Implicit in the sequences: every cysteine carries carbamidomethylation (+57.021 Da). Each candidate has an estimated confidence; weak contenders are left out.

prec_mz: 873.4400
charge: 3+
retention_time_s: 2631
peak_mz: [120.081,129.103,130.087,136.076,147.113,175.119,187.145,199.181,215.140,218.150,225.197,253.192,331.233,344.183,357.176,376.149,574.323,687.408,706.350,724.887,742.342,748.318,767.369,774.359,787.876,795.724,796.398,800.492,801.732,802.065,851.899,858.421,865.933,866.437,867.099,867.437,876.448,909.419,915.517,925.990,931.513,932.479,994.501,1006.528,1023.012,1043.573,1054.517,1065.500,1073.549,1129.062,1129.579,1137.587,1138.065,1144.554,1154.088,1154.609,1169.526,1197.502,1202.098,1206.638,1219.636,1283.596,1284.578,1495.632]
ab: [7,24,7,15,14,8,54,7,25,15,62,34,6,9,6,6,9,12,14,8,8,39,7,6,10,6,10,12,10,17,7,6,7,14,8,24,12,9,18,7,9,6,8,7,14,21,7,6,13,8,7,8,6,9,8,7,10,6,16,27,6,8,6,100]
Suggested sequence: TLEQTGHVSSENKYQDILNEIAK as its M+1 isotope
Reliability: fairly confident, 90%
Could also be: none close
Monoisotopic mass: 2616.3031 Da | Protein's organism: Homo sapiens | Neutral mass: 2617.298 Da (M+1 peak) | Stretches of unproven order: T1-L2, S9-E11, N19-E20
Fragment assignments:
mz,ion
129.103,y1-H2O
130.087,y1-NH3
136.076,Y immonium
147.113,y1
187.145,a2
215.140,b2
218.150,y2
331.233,y3
344.183,b3
357.176,QDI internal
574.323,y5
687.408,y6
706.350,b13^2
724.887,y12^2
767.369,b7
787.876,b14^2
800.492,y7
801.732,y21^3
802.065,y21^3 iso1
851.899,b15^2
866.437,b8
867.099,precursor-H2O^3
867.437,precursor-NH3^3
876.448,y15^2
909.419,b16^2
915.517,y8
925.990,y16^2
994.501,y17^2
1023.012,y18^2
1043.573,y9
1073.549,y19^2
1129.062,y20-NH3^2
1137.587,y20^2
1169.526,b11
1202.098,y21^2
1206.638,y10
1283.596,b12

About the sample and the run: Sample source (organism): Homo sapiens. Digestion was done with trypsin. The fragments were produced by HCD.